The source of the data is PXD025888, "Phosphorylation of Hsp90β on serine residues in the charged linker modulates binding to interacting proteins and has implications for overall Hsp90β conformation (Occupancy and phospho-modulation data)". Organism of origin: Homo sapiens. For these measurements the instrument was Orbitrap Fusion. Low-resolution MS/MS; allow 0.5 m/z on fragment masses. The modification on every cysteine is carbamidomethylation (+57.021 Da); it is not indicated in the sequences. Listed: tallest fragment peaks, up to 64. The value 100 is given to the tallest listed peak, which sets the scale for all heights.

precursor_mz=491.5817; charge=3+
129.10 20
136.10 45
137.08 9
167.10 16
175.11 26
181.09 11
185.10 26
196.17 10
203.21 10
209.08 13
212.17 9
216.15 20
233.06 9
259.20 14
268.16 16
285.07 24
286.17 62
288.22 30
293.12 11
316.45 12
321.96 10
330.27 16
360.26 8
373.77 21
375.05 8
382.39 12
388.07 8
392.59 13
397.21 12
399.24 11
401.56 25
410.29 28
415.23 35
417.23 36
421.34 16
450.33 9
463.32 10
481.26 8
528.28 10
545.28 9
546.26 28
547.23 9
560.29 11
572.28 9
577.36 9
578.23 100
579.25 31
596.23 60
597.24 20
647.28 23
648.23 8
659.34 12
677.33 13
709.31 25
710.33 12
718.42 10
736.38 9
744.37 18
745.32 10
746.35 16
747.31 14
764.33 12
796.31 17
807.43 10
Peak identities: y1 at 185.10, y2 at 286.17, y3 at 415.23, y4 at 578.23, y5 at 709.31, y6 at 796.31, b5 at 677.33, b6 at 764.33, y1-H2O at 167.10, y2-H2O at 268.16, y3-H2O at 397.21, y4-H2O at 560.29, b4-H2O at 545.28, b4-NH3 at 546.26, b5-H2O at 659.34, b6-H2O at 746.35, Imm-Y at 136.10, b4-NH3 iso1 at 547.23, y4 iso1 at 579.25, y5 iso1 at 710.33
Peptide: K[Label:13C(6)15N(2)]R[Label:13C(6)15N(4)]PYNSMYETR[Label:13C(6)15N(4)]
Match confidence: 0.99
Close rivals: nothing close
Modified residues: a heavy SILAC label on K1, a heavy SILAC label on R2 and a heavy SILAC label on R11 | Chemical formula: C44[13C]18H97N9[15N]10O19S | Calculated mass: 1471.7236 Da | Error: -0.2 ppm | Bonds covered: 6 of 10 | Source protein: Pre-mRNA-splicing factor SLU7 (SLU7, O95391) | Species: Homo sapiens | Observed mass: 1471.723 Da | Stretches of unproven order: K1-N5